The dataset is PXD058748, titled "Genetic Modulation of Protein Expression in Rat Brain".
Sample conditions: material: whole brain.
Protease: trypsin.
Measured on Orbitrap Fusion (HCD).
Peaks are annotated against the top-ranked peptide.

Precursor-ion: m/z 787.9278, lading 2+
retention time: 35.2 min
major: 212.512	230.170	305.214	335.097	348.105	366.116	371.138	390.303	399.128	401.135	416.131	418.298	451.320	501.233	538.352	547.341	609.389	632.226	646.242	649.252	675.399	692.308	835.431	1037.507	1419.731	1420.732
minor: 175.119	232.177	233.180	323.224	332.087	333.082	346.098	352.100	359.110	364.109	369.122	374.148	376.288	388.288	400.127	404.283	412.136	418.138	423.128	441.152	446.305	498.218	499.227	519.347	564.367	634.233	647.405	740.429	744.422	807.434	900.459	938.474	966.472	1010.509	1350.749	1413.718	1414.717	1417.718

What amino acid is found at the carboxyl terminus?
Lysine (K)

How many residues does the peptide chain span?
Length: 8 residues.

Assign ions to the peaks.
451.320 y1 +K[+304.2071], 538.352 y2 +S, 609.389 y3 +A, 740.429 y4 +M, 900.459 y5 +C[+57.0215], 418.298 b1 +[+304.2071]-L, 547.341 b2 +E, 675.399 b3 +Q, 835.431 b4 +C[+57.0215], 966.472 b5 +M, 1037.507 b6 +A, 1010.509 y6-H2O, 390.303 a1, 519.347 a2, 647.405 a3, 807.434 a4, 938.474 a5, 400.127 EQC[+57.0215]-H2O internal, 418.138 EQC[+57.0215] internal, 305.214 intact tag

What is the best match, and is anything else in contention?
[+304.2071]-LEQC[+57.0215]MASK[+304.2071]
Confidence: 0.99

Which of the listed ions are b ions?
b1, b2, b3, b4, b5 and b6.